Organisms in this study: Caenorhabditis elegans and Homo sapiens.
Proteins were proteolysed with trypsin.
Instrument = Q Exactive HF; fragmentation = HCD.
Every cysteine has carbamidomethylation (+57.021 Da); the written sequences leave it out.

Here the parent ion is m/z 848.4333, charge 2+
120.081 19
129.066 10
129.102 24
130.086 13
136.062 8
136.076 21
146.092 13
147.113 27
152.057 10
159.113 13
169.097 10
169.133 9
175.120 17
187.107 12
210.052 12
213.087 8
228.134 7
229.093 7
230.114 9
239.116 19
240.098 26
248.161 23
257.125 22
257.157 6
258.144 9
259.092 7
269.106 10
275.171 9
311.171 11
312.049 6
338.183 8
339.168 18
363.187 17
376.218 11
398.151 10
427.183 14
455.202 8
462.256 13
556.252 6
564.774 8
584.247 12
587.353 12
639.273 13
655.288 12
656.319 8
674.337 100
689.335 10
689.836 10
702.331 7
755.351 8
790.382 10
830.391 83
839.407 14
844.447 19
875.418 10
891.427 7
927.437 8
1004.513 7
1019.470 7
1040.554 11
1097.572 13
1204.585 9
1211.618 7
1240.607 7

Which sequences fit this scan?
QQVENGPVGIPDVDTK [99%]

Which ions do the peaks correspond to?
- 129.102: y1-H2O
- 130.086: y1-NH3
- 147.113: y1
- 213.087: int(PD)
- 228.134: int(QV)
- 239.116: b2-H2O
- 240.098: b2-NH3
- 248.161: y2
- 257.125: b2
- 311.171: int(GPVG)
- 338.183: b3-H2O
- 339.168: b3-NH3
- 363.187: y3
- 427.183: int(PDVD)
- 462.256: y4
- 639.273: b6-NH3
- 656.319: y6-H2O
- 674.337: y6
- 844.447: y8
- 891.427: b9-H2O
- 1004.513: b10-H2O
- 1040.554: y10
- 1097.572: y11
- 1211.618: y12

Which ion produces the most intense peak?
m/z 674.337 is labelled y6, which refers to the last 6 residues (PDVDTK), charge 1+.

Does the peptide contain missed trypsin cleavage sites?
There are none.

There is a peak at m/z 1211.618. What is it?
m/z 1211.618 is y12: the last 12 residues (NGPVGIPDVDTK), charge 1+.

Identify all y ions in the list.
y1, y2, y3, y4, y6, y8, y10, y11 and y12.